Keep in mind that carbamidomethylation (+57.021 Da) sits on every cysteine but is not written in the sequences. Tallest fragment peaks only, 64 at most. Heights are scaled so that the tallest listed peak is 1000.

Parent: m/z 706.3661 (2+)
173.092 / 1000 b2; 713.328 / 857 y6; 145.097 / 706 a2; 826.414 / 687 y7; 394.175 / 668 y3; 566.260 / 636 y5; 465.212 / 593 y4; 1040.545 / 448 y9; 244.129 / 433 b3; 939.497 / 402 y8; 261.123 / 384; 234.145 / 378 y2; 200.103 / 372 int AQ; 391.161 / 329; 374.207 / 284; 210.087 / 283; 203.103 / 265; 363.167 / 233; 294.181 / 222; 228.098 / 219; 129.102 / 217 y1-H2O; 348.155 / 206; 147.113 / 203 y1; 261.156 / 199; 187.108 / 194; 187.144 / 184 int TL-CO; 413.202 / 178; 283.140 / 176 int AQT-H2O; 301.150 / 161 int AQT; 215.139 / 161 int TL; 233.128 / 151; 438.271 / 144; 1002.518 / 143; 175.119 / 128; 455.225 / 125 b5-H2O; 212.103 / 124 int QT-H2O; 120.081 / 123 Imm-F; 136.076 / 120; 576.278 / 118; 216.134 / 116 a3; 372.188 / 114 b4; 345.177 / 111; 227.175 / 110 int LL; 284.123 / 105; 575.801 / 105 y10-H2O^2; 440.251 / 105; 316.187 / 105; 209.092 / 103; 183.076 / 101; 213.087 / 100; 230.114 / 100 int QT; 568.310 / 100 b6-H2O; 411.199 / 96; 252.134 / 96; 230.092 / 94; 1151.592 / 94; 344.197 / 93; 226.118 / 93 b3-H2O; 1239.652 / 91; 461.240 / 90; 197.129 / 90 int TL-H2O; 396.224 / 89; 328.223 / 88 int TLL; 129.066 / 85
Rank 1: TAAQTLLFTACSK (prob. 0.99)
PTMs: only the fixed ones
Elemental formula: C61H102N16O20S
Monoisotopic mass: 1410.7177 Da
Mass error: -0.0 ppm
Cleavages seen: 11 of 12
Neutral mass: 1410.718 Da

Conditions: The sample was sourced from Homo sapiens. Sample details: clinical group: histologically normal; time: adult; material: monocytes; extract: basic reversed-phase peptide fractionation; method: basic reversed-phase fractionation, LTQ Orbitrap Elite; fraction: 20. Ions fragmented via HCD.